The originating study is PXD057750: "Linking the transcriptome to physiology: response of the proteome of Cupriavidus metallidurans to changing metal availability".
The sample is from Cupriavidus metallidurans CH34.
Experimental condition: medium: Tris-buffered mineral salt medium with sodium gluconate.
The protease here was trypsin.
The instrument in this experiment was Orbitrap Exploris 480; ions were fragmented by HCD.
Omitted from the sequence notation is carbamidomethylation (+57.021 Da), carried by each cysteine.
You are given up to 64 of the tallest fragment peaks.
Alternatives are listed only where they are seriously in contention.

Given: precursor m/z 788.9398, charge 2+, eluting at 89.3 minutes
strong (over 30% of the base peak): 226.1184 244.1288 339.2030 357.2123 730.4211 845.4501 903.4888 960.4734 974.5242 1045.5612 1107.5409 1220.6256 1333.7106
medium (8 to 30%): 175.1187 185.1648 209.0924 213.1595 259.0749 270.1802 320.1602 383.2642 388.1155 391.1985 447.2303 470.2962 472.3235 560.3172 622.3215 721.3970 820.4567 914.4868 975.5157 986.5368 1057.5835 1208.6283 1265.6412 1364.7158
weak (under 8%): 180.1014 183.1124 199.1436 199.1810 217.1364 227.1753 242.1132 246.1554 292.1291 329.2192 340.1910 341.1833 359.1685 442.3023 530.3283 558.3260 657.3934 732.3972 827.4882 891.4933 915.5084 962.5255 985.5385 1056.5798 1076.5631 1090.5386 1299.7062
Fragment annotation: 175.1187 y_1 +R | 246.1554 y_2 +A | 472.3235 y_4 +IL | 903.4888 y_9 | 974.5242 y_10 +A | 1045.5612 y_11 +A | 1208.6283 y_12 +Y | 1265.6412 y_13 +G | 1364.7158 y_14 +V | 732.3972 y_15++ +V | 213.1595 b_2 +IV | 185.1648 a_2 | 292.1291 int GYA | 320.1602 int VGY | 391.1985 int VGYA
Peptide: IVVGYAAGGTTDILAR
Certainty: 0.99
Close rivals: none in contention
Precursor mass error: +1.9 ppm
Explained intensity: 25%
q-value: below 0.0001
From protein: Extra-cytoplasmic solute receptor (Bug) (bug, Q1LEW2)
Neutral mass: 1575.865 Da
Order taken from the database: G8-D12